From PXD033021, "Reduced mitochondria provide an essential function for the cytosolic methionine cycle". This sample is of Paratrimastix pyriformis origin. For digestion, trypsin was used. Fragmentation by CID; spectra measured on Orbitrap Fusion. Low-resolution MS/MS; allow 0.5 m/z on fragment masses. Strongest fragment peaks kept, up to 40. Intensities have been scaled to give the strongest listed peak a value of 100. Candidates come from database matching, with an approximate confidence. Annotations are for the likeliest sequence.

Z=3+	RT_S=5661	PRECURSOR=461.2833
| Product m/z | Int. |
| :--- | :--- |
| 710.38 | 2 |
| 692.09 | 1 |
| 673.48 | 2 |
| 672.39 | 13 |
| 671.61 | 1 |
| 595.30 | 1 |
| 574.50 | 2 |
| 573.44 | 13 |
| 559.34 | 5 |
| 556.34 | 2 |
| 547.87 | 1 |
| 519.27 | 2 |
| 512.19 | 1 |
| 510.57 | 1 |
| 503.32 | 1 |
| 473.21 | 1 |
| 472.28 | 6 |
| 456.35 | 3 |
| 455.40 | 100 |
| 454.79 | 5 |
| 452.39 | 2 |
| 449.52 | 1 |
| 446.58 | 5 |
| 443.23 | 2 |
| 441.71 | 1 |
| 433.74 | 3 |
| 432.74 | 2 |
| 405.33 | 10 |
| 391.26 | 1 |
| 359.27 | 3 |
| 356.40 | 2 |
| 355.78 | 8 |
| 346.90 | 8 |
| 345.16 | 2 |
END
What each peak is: p-H2O+++ at 455.40, b4 at 672.39, y5 at 573.44, b5++ at 405.33, y6++ at 355.78, y4 at 472.28, b3 at 559.34, y3 at 359.27, y5-NH3 at 556.34, y6 at 710.38, b1 at 345.16, y5 M+1 at 574.50, b4 M+1 at 673.48, y4 M+1 at 473.21
Proposed sequence: (tmt)-DTLLHTLAIR (very strong, 99%)
Modified residues: a TMT 6/10/11-plex tag on the N-terminus
Calculated monoisotopic mass: 1380.8292 Da
Cleavages seen: 6 of 9
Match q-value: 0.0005
Source protein: Highly reducing polyketide synthase sdnO (PAPYR_8743, A0ABQ8UFG9)
Protein positions: 3437-3446
Taxon: Paratrimastix pyriformis
Residues whose order the peaks leave open: T2-L3, A8-R10